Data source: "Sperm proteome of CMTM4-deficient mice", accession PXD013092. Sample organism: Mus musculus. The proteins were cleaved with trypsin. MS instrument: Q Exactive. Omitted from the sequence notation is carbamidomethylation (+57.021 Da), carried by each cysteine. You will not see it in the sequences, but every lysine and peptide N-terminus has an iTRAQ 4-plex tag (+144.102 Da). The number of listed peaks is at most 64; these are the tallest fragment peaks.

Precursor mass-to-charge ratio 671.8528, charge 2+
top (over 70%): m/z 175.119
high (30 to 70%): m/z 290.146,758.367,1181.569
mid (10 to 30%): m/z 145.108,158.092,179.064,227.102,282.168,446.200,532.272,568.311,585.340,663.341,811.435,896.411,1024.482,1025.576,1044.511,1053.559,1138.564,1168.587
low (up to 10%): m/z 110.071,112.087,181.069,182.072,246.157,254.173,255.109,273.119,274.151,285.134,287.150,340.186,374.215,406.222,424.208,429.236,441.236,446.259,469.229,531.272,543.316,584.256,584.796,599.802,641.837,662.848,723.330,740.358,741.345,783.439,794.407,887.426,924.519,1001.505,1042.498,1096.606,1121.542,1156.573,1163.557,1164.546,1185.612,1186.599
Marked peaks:
110.071 → H immonium
112.087 → R-NH3 immonium
145.108 → intact tag
158.092 → y1-NH3
175.119 → y1
227.102 → internal PE
254.173 → a1
273.119 → y2-NH3
282.168 → b1
290.146 → y2
340.186 → internal PEL
406.222 → b5 2+
429.236 → b2
469.229 → internal PELE
531.272 → y8 2+
532.272 → y4
568.311 → b3-NH3
584.256 → internal PELED
584.796 → b8 2+
585.340 → b3
662.848 → precursor-H2O 2+
663.341 → precursor-NH3 2+
740.358 → y6-H2O
741.345 → y6-NH3
758.367 → y6
783.439 → a5
794.407 → b5-NH3
811.435 → b5
924.519 → b6
1044.511 → y8-NH3
1053.559 → b7
1168.587 → b8
Best hit: HFRPELEDR
P(correct): 0.99
Molecular formula: C56[13C]3H91N18[15N]O17
Calculated mass: 1341.6911 Da
Matched intensity: 63%
Bond coverage: 7 of 8
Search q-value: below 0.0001
From protein: NADH dehydrogenase [ubiquinone] flavoprotein 1, mitochondrial (Ndufv1, Q91YT0)
Residues: 441-449
Stretches of unproven order: P4-E5